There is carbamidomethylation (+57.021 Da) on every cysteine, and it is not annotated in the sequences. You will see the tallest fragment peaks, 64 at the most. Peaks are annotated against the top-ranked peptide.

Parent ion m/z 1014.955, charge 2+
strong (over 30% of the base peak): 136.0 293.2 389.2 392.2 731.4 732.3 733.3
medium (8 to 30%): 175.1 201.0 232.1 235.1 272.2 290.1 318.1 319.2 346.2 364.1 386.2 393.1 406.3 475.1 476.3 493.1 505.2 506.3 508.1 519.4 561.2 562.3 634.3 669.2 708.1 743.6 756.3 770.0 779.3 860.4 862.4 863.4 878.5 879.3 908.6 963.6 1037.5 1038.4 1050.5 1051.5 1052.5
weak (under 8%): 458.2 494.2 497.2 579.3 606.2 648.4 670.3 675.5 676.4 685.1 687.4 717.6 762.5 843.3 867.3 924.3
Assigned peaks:
- 175.1: y(1) +R
- 232.1: y(2) +G
- 392.2: y(3) +C
- 505.2: y(4) +I
- 634.3: y(5) +E
- 731.4: y(6) +P
- 862.4: y(7) +M
- 963.6: y(8) +T
- 1050.5: y(9) +S
- 201.0: b(2) +EA
- 364.1: b(3) +Y
- 493.1: b(4) +E
- 606.2: b(5) +L
- 878.5: b(8) +SNA
- 346.2: b(3)-18
- 475.1: b(4)-18
- 860.4: b(8)-18
- 779.3: a(7)
- 136.0: immonium Y
- 393.1: y(3) M+1
- 494.2: b(4) M+1
- 506.3: y(4) M+1
- 732.3: y(6) M+1
- 863.4: y(7) M+1
Peptide: EAYELSNATSTMPEICGR - 0.99
Chemical formula: C83H133N23O32S2 | Monoisotopic mass: 2027.8928 Da | Intensity explained: 50% | Bond coverage: 14 of 17 | Neutral mass: 2027.895 Da

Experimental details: The study covers Rhizobium sp. Leaf68 and Sphingomonas sp. Leaf257. The digesting enzyme was trypsin. Spectra were acquired by HCD fragmentation; the instrument was Orbitrap Fusion. Fragment masses are of low resolution, good to about 0.5 m/z.